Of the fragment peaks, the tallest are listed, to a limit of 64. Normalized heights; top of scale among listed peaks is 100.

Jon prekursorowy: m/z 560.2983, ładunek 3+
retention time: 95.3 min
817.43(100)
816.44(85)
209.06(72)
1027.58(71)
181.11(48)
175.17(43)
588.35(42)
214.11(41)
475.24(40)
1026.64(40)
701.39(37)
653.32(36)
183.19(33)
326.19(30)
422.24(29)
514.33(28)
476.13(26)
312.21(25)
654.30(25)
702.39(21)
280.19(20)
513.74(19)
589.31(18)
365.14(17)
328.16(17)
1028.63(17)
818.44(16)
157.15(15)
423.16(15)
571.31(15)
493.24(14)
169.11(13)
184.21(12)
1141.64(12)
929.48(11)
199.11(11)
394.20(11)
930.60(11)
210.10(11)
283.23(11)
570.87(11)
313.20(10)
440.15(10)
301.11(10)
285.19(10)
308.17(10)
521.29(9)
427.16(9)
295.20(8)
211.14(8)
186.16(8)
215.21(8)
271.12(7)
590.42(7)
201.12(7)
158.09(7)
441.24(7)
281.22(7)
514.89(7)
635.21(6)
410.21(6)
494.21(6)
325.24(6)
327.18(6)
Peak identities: 175.17 is y1; 312.21 is y2; 475.24 is y3; 588.35 is y4; 701.39 is y5; 816.44 is y6; 929.48 is y7; 1026.64 is y8; 513.74 is y8++; 570.87 is y9++; 326.19 is b3; 440.15 is b5; 653.32 is b7; 157.15 is y1-H2O; 209.06 is b2-H2O; 308.17 is b3-H2O; 365.14 is b4-H2O; 422.24 is b5-H2O; 521.29 is b6-H2O; 199.11 is a2; 589.31 is y4 13C; 702.39 is y5 13C
ID: EPVGGVNPIDLIYHR, probability 99%
Calculated mass: 1677.8839 Da
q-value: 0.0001
Protein: Enoyl reductase (ER) domain-containing protein (AB1Y20_017177, A0AB34ICU7)
Neutral mass: 1677.873 Da
Order not fixed by the main ion series: E1-V3

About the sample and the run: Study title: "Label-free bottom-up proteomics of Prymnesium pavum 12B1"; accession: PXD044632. This one is from Prymnesium parvum. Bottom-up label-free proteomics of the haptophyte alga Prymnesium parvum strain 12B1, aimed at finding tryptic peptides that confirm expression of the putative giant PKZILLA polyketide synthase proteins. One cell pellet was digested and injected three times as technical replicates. Enzyme used for proteolysis: trypsin. Note that the data were acquired on Orbitrap Fusion with HCD fragmentation. Fragments were measured at unit resolution, so match them within 0.5 m/z.